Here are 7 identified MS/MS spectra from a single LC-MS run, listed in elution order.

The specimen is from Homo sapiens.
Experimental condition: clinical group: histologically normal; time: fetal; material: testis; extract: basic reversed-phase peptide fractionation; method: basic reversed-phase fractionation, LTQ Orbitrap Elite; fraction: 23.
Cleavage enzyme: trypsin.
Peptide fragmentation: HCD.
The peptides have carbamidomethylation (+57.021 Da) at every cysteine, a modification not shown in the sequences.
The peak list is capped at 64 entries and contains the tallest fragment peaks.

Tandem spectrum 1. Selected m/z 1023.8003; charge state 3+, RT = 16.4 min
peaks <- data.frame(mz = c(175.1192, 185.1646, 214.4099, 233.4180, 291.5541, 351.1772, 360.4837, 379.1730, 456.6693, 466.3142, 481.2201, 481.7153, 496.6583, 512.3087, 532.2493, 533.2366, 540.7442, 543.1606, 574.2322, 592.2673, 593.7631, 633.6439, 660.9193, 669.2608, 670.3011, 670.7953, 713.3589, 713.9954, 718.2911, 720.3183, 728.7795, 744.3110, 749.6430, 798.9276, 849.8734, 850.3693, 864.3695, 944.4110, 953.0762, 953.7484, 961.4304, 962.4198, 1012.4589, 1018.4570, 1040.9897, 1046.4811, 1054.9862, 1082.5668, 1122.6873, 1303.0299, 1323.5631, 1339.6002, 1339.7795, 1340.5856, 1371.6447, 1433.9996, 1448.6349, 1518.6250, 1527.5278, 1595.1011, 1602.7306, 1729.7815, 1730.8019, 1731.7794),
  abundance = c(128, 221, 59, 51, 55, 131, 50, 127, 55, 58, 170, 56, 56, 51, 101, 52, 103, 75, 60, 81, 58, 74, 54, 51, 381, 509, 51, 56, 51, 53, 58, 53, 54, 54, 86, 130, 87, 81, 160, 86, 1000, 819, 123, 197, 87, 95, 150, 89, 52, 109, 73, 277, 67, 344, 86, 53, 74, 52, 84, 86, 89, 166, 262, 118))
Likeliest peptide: LVPRPGSGSSSGSSN[Deamidated]SGSQPGSHPGSQSGSGER
Confidence in the match: probable, 90%
Explained peaks:
y10 961.4304
y14²⁺ 670.3011
y14 1339.6002
b19 1730.8019
a2 185.1646
y10²⁺ 481.2201
y31³⁺ 953.0762
b23²⁺ 1054.9862
y18²⁺ iso1 850.3693
y1 175.1192
int. PGSH 379.1730
y11-H2O²⁺ 540.7442
b23-NH3²⁺ 1046.4811
b18 1602.7306
b12 1082.5668
y9 864.3695
b15 1371.6447
y18²⁺ 849.8734
y6 592.2673
y10-NH3 944.4110
b4 466.3142
y7 720.3183

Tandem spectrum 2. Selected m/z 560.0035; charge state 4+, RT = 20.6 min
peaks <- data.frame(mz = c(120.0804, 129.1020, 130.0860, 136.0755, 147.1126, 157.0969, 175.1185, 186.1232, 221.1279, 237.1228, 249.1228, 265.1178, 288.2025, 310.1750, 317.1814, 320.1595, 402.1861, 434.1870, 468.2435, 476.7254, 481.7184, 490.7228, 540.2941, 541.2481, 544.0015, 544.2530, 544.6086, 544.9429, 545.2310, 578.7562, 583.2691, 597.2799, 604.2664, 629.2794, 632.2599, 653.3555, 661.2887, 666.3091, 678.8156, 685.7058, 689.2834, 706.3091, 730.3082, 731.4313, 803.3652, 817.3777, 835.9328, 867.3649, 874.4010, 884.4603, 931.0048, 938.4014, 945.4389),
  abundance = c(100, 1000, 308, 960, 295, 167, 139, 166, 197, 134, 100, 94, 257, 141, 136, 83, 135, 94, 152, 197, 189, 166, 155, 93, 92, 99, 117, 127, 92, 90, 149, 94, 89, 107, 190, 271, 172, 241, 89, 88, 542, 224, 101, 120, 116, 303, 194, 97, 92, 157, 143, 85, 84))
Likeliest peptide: GDRESSGKYTFAAHM[Oxidation]DGTYK
Confidence in the match: confident, 99%
Explained peaks:
y1-H2O 129.1020
Imm-Y 136.0755
b7 689.2834
y1-NH3 130.0860
b8 817.3777
y1 147.1126
y6-CH4SO 666.3091
int. TF-CO 221.1279
b6 632.2599
b9-H2O²⁺ 481.7184
a7 661.2887
int. GK 186.1232
b9²⁺ 490.7228
y4 468.2435
y5 583.2691
y2 310.1750
y7-CH4SO²⁺ 402.1861
int. YT-CO 237.1228
y14²⁺ 803.3652
y11²⁺ 629.2794
y6 730.3082
Imm-F 120.0804
int. TF 249.1228
p-CH4SO⁴⁺ iso1 544.2530
y7 867.3649
int. YT 265.1178
y7²⁺ 434.1870
y11-CH4SO²⁺ 597.2799
b10²⁺ 541.2481
b5 545.2310
y8-CH4SO 874.4010
p-CH4SO⁴⁺ 544.0015
y10²⁺ 578.7562
a6 604.2664
y8 938.4014
y9-CH4SO 945.4389
int. TFA 320.1595

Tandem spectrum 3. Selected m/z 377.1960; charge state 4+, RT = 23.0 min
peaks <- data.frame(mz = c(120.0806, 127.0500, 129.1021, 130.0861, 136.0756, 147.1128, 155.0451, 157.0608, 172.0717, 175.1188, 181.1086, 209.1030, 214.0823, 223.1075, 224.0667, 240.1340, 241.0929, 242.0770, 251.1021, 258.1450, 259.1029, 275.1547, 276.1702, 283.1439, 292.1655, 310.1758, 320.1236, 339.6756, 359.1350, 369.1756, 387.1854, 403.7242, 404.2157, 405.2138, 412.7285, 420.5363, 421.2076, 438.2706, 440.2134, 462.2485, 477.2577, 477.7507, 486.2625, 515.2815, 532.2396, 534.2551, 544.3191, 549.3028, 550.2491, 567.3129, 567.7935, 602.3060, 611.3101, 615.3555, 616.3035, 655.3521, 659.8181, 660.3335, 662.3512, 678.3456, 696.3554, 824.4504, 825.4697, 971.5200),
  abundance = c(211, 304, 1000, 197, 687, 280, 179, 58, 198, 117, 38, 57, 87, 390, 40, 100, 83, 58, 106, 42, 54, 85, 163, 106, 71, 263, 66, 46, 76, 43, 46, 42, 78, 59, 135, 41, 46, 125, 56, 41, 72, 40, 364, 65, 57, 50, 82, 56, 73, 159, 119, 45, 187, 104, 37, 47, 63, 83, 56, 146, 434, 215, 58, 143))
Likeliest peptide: IGNSYFKEEKYK
Confidence in the match: confident, 99%
Explained peaks:
y1-H2O 129.1021
Imm-Y 136.0756
y5 696.3554
int. SY-CO 223.1075
y7²⁺ 486.2625
y1 147.1128
y2 310.1758
y6 824.4504
Imm-F 120.0806
int. GN 172.0717
y1-NH3 130.0861
y9²⁺ 611.3101
int. FK 276.1702
y4 567.3129
y5-H2O 678.3456
y7 971.5200
y6²⁺ 412.7285
y3 438.2706
y8²⁺ 567.7935
int. SY 251.1021
int. KE-H2O 240.1340
y4-H2O²⁺ 275.1547
int. GNS-H2O 241.0929
y6-NH3²⁺ 404.2157
int. EEKY 550.2491
y7-H2O²⁺ 477.2577
y2-H2O 292.1655
int. KEEK 515.2815
y10-NH3²⁺ 659.8181
int. FKE 405.2138
y4-H2O 549.3028
int. GNS 259.1029
int. FKEE 534.2551
y5-H2O²⁺ 339.6756
int. KEE 387.1854
int. EKY 421.2076
y9-H2O²⁺ 602.3060
int. KEE-H2O 369.1756
int. KE 258.1450
y6-H2O²⁺ 403.7242
y7-NH3²⁺ 477.7507

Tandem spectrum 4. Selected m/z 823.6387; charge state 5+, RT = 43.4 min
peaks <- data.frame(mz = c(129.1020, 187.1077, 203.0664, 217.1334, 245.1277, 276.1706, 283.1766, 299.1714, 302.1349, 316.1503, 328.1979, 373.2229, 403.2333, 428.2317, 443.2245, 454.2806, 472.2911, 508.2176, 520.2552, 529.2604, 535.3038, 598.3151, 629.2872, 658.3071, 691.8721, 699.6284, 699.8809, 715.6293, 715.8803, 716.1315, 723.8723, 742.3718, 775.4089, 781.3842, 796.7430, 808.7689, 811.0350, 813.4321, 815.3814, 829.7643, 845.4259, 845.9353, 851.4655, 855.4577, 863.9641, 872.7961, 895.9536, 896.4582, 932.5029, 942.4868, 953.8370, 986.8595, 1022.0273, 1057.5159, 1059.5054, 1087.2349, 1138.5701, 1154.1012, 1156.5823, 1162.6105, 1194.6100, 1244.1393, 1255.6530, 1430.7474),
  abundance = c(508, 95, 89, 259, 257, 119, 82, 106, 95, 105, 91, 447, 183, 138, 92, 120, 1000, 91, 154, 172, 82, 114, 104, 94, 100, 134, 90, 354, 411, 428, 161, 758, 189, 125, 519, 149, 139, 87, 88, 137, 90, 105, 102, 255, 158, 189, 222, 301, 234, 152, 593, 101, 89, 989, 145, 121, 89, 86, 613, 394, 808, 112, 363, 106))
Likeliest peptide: KAQDEGLLSDVVPFKVPGKDTVTKDNGIRPSSLEQM[Oxidation]AK
Confidence in the match: probable, 90%
Explained peaks:
int. VPFK 472.2911
b10 1057.5159
y22²⁺ 1194.6100
b7 742.3718
b11 1156.5823
y26³⁺ 953.8370
y22³⁺ 796.7430
y1-H2O 129.1020
int. PFK 373.2229
y22-CH4SO²⁺ 1162.6105
b12 1255.6530
y16²⁺ iso1 896.4582
int. PF-CO 217.1334
int. PF 245.1277
b8 855.4577
b18-NH3²⁺ 932.5029
y16²⁺ 895.9536
b10²⁺ 529.2604
y13²⁺ 723.8723
b16²⁺ 863.9641
b10-H2O²⁺ 520.2552
b9 942.4868
b8²⁺ 428.2317
y23³⁺ 829.7643
y14²⁺ 781.3842
y30³⁺ 1087.2349
int. FK 276.1706
int. PGKDTV 598.3151
y23²⁺ 1244.1393
int. LSD 316.1503
y15²⁺ iso1 845.9353
b6 629.2872
y27³⁺ 986.8595
y13-CH4SO²⁺ 691.8721
int. SDV 302.1349
b4 443.2245
b3 328.1979
y15²⁺ 845.4259
int. SD 203.0664
b11-H2O 1138.5701
y15-CH4SO²⁺ 813.4321
int. PGK 283.1766

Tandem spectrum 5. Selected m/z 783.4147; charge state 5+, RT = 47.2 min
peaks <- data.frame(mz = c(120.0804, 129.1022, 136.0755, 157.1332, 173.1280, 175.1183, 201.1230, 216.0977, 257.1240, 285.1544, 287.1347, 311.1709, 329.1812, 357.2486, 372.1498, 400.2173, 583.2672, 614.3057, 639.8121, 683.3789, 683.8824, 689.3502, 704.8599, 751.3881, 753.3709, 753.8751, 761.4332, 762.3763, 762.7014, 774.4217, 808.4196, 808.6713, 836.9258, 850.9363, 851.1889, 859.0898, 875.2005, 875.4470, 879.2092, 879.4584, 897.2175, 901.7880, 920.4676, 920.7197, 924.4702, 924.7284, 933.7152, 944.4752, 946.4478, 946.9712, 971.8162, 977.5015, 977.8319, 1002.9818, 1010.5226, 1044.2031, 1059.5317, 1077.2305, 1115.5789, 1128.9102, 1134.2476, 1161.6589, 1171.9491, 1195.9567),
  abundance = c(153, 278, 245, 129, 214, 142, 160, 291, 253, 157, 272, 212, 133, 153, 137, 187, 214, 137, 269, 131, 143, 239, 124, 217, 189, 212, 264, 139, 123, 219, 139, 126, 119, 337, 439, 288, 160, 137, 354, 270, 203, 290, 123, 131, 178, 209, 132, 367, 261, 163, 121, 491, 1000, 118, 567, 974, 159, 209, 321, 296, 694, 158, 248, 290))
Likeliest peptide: LSQALGNVTVVQKGERDILSNGQQVLVCSQEGSSRR
Confidence in the match: confident, 99%
Explained peaks:
y26³⁺ iso1 977.8319
y28³⁺ 1044.2031
y31³⁺ 1134.2476
y27³⁺ 1010.5226
y26³⁺ 977.5015
y25³⁺ 944.4752
int. SQ 216.0977
y24³⁺ 901.7880
y23³⁺ 859.0898
int. SQA 287.1347
y11²⁺ 639.8121
y17²⁺ 946.4478
int. QQ 257.1240
y32³⁺ 1171.9491
y12²⁺ 689.3502
a2 173.1280
y10²⁺ 583.2672
y13²⁺ iso1 753.8751
b3-H2O 311.1709
y29³⁺ 1077.2305
y13²⁺ 753.3709
b4 400.2173
b2 201.1230
y19²⁺ 1059.5317
int. LGN 285.1544
y1 175.1183
b3 329.1812
y18²⁺ 1002.9818

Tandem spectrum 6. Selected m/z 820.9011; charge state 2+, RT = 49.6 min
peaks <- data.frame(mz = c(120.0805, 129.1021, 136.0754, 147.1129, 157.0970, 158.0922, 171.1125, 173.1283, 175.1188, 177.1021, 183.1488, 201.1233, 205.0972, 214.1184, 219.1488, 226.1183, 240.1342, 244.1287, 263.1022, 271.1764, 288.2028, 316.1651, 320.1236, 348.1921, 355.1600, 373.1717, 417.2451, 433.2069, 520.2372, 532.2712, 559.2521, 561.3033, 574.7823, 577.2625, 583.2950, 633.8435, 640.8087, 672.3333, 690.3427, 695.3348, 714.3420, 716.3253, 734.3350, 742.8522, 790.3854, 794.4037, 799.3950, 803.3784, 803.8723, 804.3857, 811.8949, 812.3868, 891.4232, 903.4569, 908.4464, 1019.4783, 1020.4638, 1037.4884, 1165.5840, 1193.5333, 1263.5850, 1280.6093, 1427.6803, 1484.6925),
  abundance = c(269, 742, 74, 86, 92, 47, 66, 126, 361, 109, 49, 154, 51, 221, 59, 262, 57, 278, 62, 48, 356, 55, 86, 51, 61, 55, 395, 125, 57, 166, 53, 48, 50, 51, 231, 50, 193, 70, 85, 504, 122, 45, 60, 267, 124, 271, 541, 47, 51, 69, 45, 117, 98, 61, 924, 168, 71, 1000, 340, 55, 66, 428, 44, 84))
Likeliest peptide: [Carbamyl]-LGFDKENVYDELR
Confidence in the match: confident, 99%
Explained peaks:
y8 1037.4884
y7 908.4464
a1 129.1021
y5 695.3348
y10 1280.6093
y3 417.2451
y1 175.1188
y2 288.2028
y9 1165.5840
int. DK 244.1287
y6 794.4037
Imm-F 120.0805
y12²⁺ 742.8522
y9²⁺ 583.2950
b2 214.1184
y10²⁺ 640.8087
y8-H2O 1019.4783
y4 532.2712
y11²⁺ 714.3420
p-NH3²⁺ 812.3868
int. GF-CO 177.1021
y7-NH3 891.4232
b1 157.0970
int. GFD 320.1236
y12 1484.6925
Imm-Y 136.0754
y8-NH3 1020.4638
y10-NH3 1263.5850
int. FD 263.1022
int. DKE-H2O 355.1600
y12-NH3²⁺ 734.3350
int. FDKE 520.2372
int. DKE 373.1717
int. GF 205.0972
y9-NH3²⁺ 574.7823
y2-NH3 271.1764
y1-NH3 158.0922
p-H2O²⁺ 811.8949
b6-NH3 716.3253
y11 1427.6803

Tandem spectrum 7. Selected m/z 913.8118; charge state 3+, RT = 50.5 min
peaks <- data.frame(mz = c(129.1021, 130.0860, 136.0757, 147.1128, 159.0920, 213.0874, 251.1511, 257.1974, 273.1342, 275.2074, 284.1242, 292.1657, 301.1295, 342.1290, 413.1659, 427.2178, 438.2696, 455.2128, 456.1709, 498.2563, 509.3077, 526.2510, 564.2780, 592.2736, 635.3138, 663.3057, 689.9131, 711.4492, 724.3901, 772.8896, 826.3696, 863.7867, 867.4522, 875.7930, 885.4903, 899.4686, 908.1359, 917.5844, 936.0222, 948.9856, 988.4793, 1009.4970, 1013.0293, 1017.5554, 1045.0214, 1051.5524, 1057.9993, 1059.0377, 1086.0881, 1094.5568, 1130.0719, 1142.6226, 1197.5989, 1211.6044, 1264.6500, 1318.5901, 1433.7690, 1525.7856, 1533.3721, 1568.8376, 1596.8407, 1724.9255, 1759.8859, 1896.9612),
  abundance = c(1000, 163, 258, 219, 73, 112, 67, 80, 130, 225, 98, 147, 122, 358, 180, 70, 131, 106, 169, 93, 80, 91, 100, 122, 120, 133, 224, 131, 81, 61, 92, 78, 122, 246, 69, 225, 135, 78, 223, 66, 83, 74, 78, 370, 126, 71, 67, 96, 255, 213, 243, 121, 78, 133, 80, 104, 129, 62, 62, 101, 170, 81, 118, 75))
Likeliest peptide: [Carbamyl]-APDELHYTYLDTFGRPVIVAYKK
Confidence in the match: confident, 99%
Explained peaks:
y1-H2O 129.1021
y17²⁺ 1017.5554
int. PDE 342.1290
Imm-Y 136.0757
y18²⁺ 1086.0881
y22³⁺ 875.7930
y2 275.2074
y12²⁺ 689.9131
y16²⁺ 936.0222
y1 147.1128
b4 456.1709
y1-NH3 130.0860
p-NH3³⁺ 908.1359
y3 438.2696
int. PDELH 592.2736
y19²⁺ 1142.6226
int. PDEL 455.2128
y2-H2O 257.1974
y4 509.3077
y21²⁺ 1264.6500
y8 917.5844
y15²⁺ 885.4903
b18-NH3²⁺ 1057.9993